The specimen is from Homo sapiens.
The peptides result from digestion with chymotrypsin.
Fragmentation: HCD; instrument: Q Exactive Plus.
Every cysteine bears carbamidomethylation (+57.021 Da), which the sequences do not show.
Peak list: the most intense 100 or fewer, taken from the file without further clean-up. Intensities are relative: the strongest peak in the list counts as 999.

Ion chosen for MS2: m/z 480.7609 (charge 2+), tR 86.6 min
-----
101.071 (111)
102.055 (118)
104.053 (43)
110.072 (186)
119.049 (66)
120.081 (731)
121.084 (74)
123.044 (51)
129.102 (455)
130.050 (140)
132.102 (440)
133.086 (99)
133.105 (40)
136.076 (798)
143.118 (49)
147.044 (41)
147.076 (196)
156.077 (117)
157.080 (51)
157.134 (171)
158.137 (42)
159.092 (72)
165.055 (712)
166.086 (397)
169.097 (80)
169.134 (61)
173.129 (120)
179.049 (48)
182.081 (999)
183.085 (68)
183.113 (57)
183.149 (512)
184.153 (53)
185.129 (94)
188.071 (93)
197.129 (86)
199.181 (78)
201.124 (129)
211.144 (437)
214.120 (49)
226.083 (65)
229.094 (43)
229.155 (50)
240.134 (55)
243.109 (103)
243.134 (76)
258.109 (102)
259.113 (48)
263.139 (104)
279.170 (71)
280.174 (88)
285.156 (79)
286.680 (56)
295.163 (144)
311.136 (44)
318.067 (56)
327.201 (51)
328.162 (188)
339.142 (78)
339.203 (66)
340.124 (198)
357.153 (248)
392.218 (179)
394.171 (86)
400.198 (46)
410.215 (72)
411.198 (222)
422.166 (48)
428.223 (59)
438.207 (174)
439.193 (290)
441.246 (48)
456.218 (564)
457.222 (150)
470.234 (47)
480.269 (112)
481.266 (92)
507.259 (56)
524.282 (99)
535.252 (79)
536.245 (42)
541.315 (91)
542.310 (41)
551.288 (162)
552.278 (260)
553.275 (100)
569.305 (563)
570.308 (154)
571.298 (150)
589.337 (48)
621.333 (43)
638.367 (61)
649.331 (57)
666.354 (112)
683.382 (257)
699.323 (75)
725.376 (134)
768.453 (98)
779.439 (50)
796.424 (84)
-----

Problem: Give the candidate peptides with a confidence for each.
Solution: QNNVLPLY
Reliability: 0.99
Other possibilities: none close

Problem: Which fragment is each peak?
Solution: 101.071 = a1; 136.076 = Y immonium; 182.081 = y1; 183.085 = y1 isotope; 226.083 = b2-NH3; 243.109 = b2; 295.163 = y2; 327.201 = internal NVL; 328.162 = internal NNV; 339.142 = b3-H2O; 340.124 = b3-NH3; 357.153 = b3; 392.218 = y3; 428.223 = a4; 438.207 = b4-H2O; 439.193 = b4-NH3; 441.246 = internal NNVL; 456.218 = b4; 457.222 = b4 isotope; 551.288 = b5-H2O; 552.278 = b5-NH3; 569.305 = b5; 570.308 = b5 isotope; 638.367 = a6; 649.331 = b6-NH3; 666.354 = b6; 779.439 = b7

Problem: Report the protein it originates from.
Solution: Glycogenin-2 (GYG2, O15488), residues 288 to 295.

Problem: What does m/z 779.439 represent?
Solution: The peak at m/z 779.439 is the ion b7, which here means the first 7 residues (QNNVLPL), charge 1+.